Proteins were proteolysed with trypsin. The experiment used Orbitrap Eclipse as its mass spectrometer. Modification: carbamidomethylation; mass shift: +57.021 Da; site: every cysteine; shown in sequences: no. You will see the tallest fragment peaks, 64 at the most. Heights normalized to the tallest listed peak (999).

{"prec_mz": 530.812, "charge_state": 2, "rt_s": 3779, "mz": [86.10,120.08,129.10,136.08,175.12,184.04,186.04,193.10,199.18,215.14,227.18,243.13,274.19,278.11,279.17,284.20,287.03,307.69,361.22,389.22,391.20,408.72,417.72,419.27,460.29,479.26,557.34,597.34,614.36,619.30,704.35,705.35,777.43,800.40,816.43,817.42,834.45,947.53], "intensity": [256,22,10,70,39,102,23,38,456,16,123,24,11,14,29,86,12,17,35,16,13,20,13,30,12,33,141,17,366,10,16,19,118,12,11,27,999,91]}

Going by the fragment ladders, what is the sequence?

For precursor m/z 530.812 and charge 2+: neutral mass 1059.609 Da.

y ladder, starting at 19.018 for water plus a proton, read from the C-terminus:
y1 175.12: +156.10 = R
y2 274.19: +99.07 = V
y3 361.22: +87.03 = S
y4 460.29: +99.07 = V
y5 557.34: +97.05 = P
y6 614.36: +57.02 = G
y7 777.43: +163.07 = Y
y8 834.45: +57.02 = G
y9 947.53: +113.08 = L/I
From the last y ion to the intact peptide (MH+): 113.09 = L/I

b ladder as read from the N-terminus, with a proton (1.007) as the base:
b2 227.18: +226.17 = possibly L/I + L/I
b3 284.20: +57.02 = G

Peptide: LLGYGPVSVR | calculated mass: 1059.608 Da. The steps do not tell L from I, so the letters chosen there are not shown by the ladders.

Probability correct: 99%
Annotated peaks:
ion	m/z
imm(L/I)	86.10
imm(Y)	136.08
y1	175.12
a2	199.18
b2	227.18
y2	274.19
int GYG	278.11
y5++	279.17
b3	284.20
y6++	307.69
y3	361.22
y7++	389.22
int LGYG	391.20
y8-H2O++	408.72
y8++	417.72
y4	460.29
y5	557.34
y6-NH3	597.34
y6	614.36
y7	777.43
y8-H2O	816.43
y8-NH3	817.42
y8	834.45
y9	947.53